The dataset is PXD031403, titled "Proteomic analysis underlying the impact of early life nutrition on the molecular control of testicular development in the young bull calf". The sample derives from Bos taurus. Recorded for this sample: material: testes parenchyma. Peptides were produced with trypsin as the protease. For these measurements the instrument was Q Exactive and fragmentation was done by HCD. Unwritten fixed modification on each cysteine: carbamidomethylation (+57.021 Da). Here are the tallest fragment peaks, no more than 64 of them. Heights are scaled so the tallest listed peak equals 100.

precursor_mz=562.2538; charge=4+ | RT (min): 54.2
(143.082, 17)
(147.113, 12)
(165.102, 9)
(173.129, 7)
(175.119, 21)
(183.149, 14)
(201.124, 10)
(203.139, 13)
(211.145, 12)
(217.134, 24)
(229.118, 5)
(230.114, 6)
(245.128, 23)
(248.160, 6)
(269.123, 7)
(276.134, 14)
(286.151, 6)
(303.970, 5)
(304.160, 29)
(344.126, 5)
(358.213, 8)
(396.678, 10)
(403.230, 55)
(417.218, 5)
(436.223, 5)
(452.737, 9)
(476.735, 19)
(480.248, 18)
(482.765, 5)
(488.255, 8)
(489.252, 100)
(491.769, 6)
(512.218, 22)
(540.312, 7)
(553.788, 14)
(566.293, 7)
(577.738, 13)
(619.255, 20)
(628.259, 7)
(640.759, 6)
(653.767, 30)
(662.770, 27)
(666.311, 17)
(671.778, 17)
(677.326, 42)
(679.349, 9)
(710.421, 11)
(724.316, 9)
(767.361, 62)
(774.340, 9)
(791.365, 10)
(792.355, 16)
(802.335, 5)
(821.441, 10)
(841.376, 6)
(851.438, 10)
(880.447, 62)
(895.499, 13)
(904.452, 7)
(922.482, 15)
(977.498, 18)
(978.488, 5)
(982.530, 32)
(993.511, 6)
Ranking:
- FQSSHHPSDMTSLD[Dehydrated]QYVER, probability 85%
Formula: C96H140N28O33S
Mass error: +0.1 ppm
Protein match: Endoplasmin (HSP90B1, Q95M18)
Taxon: Bos taurus
Precursor neutral mass: 2244.986 Da
Order not shown by the fragments: F1-Q2, S3-H6, P7-D9, D14-Q15
Fragment assignments: 175.119 y1; 276.134 b2; 286.151 y2-H2O; 304.160 y2; 403.230 y3; 512.218 b9²⁺; 566.293 y4; 577.738 b10²⁺; 619.255 b11-H2O²⁺; 628.259 b11²⁺; 662.770 b12-H2O²⁺; 671.778 b12²⁺; 677.326 y5-NH3; 724.316 b6; 774.340 y6-NH3; 791.365 y6; 904.452 y7